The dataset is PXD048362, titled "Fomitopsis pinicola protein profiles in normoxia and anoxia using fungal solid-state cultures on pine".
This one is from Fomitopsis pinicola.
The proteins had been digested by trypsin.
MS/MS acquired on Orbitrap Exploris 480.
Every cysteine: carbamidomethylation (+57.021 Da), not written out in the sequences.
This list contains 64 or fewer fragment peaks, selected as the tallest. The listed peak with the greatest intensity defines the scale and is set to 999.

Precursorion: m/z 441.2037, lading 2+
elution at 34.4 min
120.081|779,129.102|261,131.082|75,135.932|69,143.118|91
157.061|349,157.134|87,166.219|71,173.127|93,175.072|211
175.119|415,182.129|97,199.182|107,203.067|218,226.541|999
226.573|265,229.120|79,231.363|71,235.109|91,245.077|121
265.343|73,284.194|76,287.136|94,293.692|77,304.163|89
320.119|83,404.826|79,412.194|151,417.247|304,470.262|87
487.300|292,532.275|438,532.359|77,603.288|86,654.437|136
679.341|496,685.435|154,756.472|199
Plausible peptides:
1) SDFDLER: 0.99
Chemical formula: C37H56N10O15
Precursor error: +0.2 ppm
Cleavages seen: 5 of 6
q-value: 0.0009
Residues the ladder does not order: S1-D2
Matched peaks: 120.081 -> imm F | 175.072 -> a2 | 175.119 -> y1 | 203.067 -> b2 | 229.120 -> internal DL | 287.136 -> y2-17 | 304.163 -> y2 | 417.247 -> y3 | 532.275 -> y4 | 679.341 -> y5